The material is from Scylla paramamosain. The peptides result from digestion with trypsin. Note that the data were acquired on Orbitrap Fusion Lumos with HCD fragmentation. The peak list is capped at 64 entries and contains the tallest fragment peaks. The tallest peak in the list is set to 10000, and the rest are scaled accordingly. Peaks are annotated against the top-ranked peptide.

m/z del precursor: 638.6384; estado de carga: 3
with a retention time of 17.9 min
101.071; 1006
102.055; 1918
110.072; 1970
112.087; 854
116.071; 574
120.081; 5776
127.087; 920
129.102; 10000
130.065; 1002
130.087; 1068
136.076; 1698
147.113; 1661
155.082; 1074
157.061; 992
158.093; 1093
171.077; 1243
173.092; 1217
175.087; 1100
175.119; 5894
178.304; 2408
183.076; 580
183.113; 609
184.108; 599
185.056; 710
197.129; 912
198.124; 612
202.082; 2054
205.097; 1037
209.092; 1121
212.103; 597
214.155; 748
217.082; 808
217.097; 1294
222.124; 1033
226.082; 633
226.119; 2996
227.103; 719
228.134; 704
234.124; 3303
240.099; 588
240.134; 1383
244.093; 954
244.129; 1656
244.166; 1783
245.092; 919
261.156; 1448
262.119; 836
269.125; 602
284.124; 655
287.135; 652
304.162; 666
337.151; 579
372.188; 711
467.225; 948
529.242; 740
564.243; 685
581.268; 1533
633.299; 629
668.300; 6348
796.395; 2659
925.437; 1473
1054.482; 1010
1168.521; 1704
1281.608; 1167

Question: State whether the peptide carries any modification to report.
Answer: None.

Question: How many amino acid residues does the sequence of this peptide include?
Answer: Its length is 15 residues.

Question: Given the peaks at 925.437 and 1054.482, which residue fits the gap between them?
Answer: Subtraction gives 129.045, which matches the residue mass of glutamate (E) (129.043).

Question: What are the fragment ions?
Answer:
Q immonium	101.071
E immonium	102.055
R-17 immonium	112.087
F immonium	120.081
Y immonium	136.076
y1-17	158.093
y1	175.119
SN internal	202.082
NE-18 internal	226.082
LN internal	228.134
a2	234.124
NE internal	244.093
DK internal	244.129
b2-17	245.092
b2	262.119
y2-17	287.135
y2	304.162
DKQ internal	372.188
y3	467.225
y4-17	564.243
y4	581.268
b5	633.299
y5	668.300
y6	796.395
y7	925.437
y8	1054.482
y9	1168.521
y10	1281.608

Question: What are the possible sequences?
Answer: NFDKQLNEEKSNYER [0.99]

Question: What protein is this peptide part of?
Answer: Myosin motor domain-containing protein (O3P69_018921, A0AAW0SHC1), residues 1112 to 1126.